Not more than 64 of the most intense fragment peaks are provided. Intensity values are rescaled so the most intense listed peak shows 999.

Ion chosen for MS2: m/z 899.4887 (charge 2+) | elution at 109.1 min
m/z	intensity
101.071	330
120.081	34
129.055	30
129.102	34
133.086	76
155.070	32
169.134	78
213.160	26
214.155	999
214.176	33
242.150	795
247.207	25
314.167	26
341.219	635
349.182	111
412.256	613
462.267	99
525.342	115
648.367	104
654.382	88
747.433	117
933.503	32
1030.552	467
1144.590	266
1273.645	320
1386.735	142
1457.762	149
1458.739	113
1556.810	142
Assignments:
349.182 → y3
462.267 → y4
648.367 → y6
747.433 → y7
933.503 → y9
1030.552 → y10
1144.590 → y11
1273.645 → y12
1386.735 → y13
1457.762 → y14
242.150 → b2
341.219 → b3
412.256 → b4
525.342 → b5
654.382 → b6
101.071 → a1
214.155 → a2
213.160 → internal-IV
Best candidate: [Carbamidomethyl]-AIVAIENPADVSVISSR
Probability: 0.75

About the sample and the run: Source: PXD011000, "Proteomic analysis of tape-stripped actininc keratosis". Origin (species): Homo sapiens. The sample: material: skin stratum corneum (tape strip); clinical group: actinic keratosis lesion. Peptides were generated by digestion with trypsin. The mass spectrometer used was Q Exactive, with HCD as the fragmentation method.